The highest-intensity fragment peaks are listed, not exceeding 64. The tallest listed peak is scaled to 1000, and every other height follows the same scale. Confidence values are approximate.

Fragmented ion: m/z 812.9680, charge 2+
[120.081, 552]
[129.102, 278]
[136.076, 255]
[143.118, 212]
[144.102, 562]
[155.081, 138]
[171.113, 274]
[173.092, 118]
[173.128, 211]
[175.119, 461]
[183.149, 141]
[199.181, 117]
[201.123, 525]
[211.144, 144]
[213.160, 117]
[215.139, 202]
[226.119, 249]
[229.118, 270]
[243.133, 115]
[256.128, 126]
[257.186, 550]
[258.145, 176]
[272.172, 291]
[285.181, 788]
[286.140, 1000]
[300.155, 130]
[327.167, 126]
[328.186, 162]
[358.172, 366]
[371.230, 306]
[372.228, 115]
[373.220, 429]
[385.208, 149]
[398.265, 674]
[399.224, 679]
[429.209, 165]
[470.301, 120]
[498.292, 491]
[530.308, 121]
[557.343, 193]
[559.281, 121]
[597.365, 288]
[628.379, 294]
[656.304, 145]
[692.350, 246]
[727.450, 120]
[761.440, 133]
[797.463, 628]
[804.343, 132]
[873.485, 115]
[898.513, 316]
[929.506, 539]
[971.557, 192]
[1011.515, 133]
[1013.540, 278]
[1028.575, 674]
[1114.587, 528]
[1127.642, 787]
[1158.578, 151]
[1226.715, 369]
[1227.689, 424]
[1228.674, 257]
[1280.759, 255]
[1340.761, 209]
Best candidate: AVDIVVVDSVAALTPR, more likely than not, 75%; alternatively AVDLVVVDSVAALTPR, less likely, 25%
Leucine and isoleucine cannot be told apart here.
Assignments (top candidate):
[120.081, 552] (unknown)
[129.102, 278] (unknown)
[136.076, 255] (unknown)
[143.118, 212] (a2)
[144.102, 562] (unknown)
[155.081, 138] (unknown)
[171.113, 274] (b2)
[173.092, 118] (unknown)
[173.128, 211] (unknown)
[175.119, 461] (y1)
[183.149, 141] (unknown)
[199.181, 117] (unknown)
[201.123, 525] (internal DI-CO)
[211.144, 144] (unknown)
[213.160, 117] (internal IV)
[215.139, 202] (internal LT)
[226.119, 249] (unknown)
[229.118, 270] (internal DI)
[243.133, 115] (unknown)
[256.128, 126] (unknown)
[257.186, 550] (unknown)
[258.145, 176] (a3)
[272.172, 291] (y2)
[285.181, 788] (unknown)
[286.140, 1000] (b3)
[300.155, 130] (unknown)
[327.167, 126] (unknown)
[328.186, 162] (internal VDI)
[358.172, 366] (unknown)
[371.230, 306] (a4)
[372.228, 115] (a4 isotope)
[373.220, 429] (y3)
[385.208, 149] (unknown)
[398.265, 674] (unknown)
[399.224, 679] (b4)
[429.209, 165] (unknown)
[470.301, 120] (a5)
[498.292, 491] (b5)
[530.308, 121] (unknown)
[557.343, 193] (y5)
[559.281, 121] (unknown)
[597.365, 288] (b6)
[628.379, 294] (y6)
[656.304, 145] (unknown)
[692.350, 246] (unknown)
[727.450, 120] (y7)
[761.440, 133] (unknown)
[797.463, 628] (unknown)
[804.343, 132] (unknown)
[873.485, 115] (unknown)
[898.513, 316] (unknown)
[929.506, 539] (y9)
[971.557, 192] (unknown)
[1011.515, 133] (unknown)
[1013.540, 278] (unknown)
[1028.575, 674] (y10)
[1114.587, 528] (unknown)
[1127.642, 787] (y11)
[1158.578, 151] (unknown)
[1226.715, 369] (y12)
[1227.689, 424] (unknown)
[1228.674, 257] (unknown)
[1280.759, 255] (unknown)
[1340.761, 209] (unknown)

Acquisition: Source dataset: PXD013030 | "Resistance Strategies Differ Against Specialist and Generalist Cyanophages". Sample conditions: organism: Synechococcus; treatment: cyanophage infection. Proteins were cut into peptides with trypsin. The fragmentation method was HCD, and the measurements were made on Q Exactive.